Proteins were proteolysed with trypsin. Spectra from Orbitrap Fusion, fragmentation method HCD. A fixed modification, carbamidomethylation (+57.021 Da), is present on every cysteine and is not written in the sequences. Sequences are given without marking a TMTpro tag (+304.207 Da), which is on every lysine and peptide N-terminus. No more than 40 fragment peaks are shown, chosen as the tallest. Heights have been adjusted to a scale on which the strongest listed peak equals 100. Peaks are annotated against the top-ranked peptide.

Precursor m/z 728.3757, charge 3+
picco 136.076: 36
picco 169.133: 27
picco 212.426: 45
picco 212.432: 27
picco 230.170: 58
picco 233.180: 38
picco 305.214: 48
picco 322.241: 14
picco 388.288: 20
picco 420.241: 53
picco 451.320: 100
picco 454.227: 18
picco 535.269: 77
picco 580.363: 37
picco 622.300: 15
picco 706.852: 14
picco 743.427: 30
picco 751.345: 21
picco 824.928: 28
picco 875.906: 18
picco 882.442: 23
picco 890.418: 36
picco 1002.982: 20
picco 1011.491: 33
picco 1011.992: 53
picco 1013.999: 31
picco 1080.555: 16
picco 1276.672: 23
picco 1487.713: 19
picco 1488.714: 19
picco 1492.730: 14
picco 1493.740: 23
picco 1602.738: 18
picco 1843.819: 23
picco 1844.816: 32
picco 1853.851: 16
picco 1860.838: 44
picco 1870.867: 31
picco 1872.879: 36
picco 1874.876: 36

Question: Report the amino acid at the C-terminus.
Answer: That is lysine (K).

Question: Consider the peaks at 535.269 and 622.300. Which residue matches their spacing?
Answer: It works out to 87.031, which fits serine (S) (residue mass 87.032).

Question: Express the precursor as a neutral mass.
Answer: The neutral mass is 2182.105 Da, from (m/z − 1.00728) × 3.

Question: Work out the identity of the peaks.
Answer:
ion	m/z
y(1)	451.32
y(2)	580.36
y(3)	743.43
y(6)	1080.56
y(8)	1276.67
y(11) 2+	824.93
y(12) 2+	882.44
b(1)	420.24
b(2)	535.27
b(3)	622.30
b(4)	751.35
b(5) 2+	454.23
b(5)-NH3	890.42
Imm-Y	136.08
whole tag	305.21

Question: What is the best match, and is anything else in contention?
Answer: DDSERPVSSYYEK (almost certain)

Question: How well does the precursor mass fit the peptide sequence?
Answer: theoretical_mz=728.3753; error=+0.6 ppm.

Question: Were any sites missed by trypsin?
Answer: It has none.

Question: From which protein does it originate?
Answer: Jouberin (Ahi1, Q6DTM3), residues 233 to 245; number of other genes with the same peptide: 1.

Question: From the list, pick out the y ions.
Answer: y1, y2, y3, y6, y8, y11 and y12.